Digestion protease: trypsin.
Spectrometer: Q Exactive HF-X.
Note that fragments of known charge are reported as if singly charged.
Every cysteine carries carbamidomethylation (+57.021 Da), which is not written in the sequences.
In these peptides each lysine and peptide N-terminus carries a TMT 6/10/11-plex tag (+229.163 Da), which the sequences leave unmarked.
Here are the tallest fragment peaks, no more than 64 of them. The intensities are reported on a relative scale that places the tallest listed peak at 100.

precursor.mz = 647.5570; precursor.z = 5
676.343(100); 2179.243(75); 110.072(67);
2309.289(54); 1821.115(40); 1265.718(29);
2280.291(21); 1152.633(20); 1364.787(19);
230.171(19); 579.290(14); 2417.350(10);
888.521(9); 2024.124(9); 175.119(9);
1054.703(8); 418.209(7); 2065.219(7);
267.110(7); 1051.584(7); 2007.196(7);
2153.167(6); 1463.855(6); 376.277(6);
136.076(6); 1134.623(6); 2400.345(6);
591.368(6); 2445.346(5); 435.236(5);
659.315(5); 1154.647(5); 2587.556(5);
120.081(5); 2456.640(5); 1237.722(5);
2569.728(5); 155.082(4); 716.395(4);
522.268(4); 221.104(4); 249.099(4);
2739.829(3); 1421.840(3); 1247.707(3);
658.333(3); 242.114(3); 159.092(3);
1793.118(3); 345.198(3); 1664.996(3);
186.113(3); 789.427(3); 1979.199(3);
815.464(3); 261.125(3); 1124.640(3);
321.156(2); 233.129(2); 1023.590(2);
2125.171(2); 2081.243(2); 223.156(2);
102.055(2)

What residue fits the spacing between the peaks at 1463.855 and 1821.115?
The observed gap, 357.260, agrees with the residue mass of lysine (K) with a TMT 6/10/11-plex tag, 357.258.

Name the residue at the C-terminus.
Arginine, written R.

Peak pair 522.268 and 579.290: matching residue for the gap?
Gap of 57.022 observed, consistent with residue mass 57.021 for glycine (G).

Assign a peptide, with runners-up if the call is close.
DKGEYTLVVKWGDEHIPGSPYR
Conf.: 99%

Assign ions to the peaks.
* 102.055 = immonium E
* 110.072 = immonium H
* 136.076 = immonium Y
* 155.082 = PG internal
* 159.092 = immonium W
* 175.119 = y1
* 230.171 = whole tag
* 233.129 = PY-CO internal
* 242.114 = PGS internal
* 249.099 = EH-H2O internal
* 261.125 = PY internal
* 267.110 = EH internal
* 321.156 = y2-NH3
* 345.198 = b1
* 418.209 = y3-NH3
* 435.236 = y3
* 522.268 = y4
* 579.290 = y5
* 658.333 = y6-H2O
* 659.315 = y6-NH3
* 676.343 = y6
* 716.395 = KWGD internal
* 789.427 = y7
* 888.521 = b4
* 1023.590 = a5
* 1051.584 = b5
* 1124.640 = a6
* 1134.623 = b6-H2O
* 1152.633 = b6
* 1154.647 = b14 2+
* 1237.722 = a7
* 1247.707 = b7-H2O
* 1265.718 = b7
* 1364.787 = b8
* 1463.855 = b9
* 1793.118 = a10
* 1821.115 = b10
* 1979.199 = a11
* 2007.196 = b11
* 2179.243 = b13
* 2417.350 = a15
* 2445.346 = b15

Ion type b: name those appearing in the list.
b1, b4, b5, b6, b7, b8, b9, b10, b11, b13, b14 and b15.